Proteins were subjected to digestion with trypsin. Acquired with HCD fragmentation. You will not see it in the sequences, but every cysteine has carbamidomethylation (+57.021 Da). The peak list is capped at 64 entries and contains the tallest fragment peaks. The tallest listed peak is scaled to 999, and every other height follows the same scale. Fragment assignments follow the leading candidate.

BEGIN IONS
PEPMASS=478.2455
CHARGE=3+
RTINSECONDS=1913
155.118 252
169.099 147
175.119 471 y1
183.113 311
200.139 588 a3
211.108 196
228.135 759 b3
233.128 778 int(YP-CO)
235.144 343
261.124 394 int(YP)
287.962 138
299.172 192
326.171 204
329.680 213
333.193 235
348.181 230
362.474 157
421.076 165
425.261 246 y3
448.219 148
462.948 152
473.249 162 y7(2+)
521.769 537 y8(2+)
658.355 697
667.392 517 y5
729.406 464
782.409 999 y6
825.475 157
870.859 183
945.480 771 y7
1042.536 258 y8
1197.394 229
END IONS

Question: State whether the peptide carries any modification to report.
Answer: No.

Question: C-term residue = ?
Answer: Arginine (R)

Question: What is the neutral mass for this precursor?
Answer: Mass (neutral) 1431.715 Da, computed as (m/z − 1.00728) × 3.

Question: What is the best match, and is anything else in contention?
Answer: GAVYPYDELLHR
ID confidence: 99%

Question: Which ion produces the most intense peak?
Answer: The peak at m/z 782.409 comes from y6, that is, the last 6 residues (DELLHR), charge 1+.